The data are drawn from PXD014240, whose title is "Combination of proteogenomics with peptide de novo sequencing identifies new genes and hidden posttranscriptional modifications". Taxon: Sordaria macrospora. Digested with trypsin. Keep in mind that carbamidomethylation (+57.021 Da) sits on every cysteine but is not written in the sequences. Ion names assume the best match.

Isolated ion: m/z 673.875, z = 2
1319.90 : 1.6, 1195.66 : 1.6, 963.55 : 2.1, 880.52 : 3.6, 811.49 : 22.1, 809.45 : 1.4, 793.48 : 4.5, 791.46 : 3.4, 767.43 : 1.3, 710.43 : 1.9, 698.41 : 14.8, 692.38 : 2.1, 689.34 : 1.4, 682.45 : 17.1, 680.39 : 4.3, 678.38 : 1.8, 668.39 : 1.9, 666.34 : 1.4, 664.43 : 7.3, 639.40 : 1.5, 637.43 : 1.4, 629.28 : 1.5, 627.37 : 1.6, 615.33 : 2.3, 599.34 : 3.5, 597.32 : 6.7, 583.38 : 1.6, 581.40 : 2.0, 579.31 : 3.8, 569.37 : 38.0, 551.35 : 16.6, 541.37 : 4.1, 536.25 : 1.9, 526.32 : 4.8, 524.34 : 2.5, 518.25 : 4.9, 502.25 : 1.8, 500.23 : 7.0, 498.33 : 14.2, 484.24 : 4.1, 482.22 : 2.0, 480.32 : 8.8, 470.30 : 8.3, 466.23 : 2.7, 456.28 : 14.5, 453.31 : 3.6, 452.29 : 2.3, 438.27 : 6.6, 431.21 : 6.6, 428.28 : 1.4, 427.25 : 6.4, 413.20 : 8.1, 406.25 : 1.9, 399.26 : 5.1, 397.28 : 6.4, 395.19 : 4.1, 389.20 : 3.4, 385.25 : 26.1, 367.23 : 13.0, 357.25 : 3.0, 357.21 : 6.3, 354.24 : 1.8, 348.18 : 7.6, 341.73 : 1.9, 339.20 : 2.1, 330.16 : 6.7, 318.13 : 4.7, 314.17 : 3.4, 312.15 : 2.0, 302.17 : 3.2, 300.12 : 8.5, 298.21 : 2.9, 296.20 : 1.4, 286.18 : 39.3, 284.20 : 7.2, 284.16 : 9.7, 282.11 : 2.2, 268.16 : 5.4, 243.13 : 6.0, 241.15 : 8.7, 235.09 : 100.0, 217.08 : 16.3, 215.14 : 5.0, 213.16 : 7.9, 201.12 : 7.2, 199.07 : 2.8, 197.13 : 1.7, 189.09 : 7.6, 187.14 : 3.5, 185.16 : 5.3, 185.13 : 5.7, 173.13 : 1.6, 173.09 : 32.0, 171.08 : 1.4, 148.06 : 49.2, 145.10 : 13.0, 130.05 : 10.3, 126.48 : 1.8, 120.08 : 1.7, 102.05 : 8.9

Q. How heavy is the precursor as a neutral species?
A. 1345.735 Da, from (m/z − 1.00728) × 2.

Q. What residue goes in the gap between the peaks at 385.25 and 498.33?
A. The distance between the peaks is 113.08, which fits the residue mass of leucine or isoleucine (L/I), 113.08.

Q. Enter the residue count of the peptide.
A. A total of 13 residues.

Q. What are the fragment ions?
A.
y1 +E 148.06
y2 +S 235.09
y3 +L 348.18
y5 +ST 536.25
b2 +TA 173.09
b3 +I 286.18
b4 +V 385.25
b5 +L 498.33
b6 +A 569.37
b7 +L 682.45
b8 +E 811.49
y1-H2O 130.05
y2-H2O 217.08
y3-H2O 330.16
y4-H2O 431.21
y5-H2O 518.25
b3-H2O 268.16
b4-H2O 367.23
b5-H2O 480.32
b6-H2O 551.35
b8-H2O 793.48
b9-H2O 880.52
a2 145.10
a6 541.37
int. ST-H2O 171.08
int. LS-CO 173.13
int. AI 185.13
int. IV-CO 185.16
int. TL-CO 187.14
int. ST 189.09
int. TL-H2O 197.13
int. LS 201.12
int. IV 213.16
int. TL 215.14
int. LE 243.13
int. STL-H2O 284.16
int. AIV 284.20
int. LAL 298.21
int. EST-H2O 300.12
int. STL 302.17
int. ALE 314.17
int. EST 318.13
int. STLS 389.20
int. AIVL 397.28
int. LALE 427.25
immonium E 102.05

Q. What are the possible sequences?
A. TAIVLALESTLSE, secure, 99%

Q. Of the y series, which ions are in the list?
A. y1, y2, y3 and y5.

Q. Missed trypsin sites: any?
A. Zero.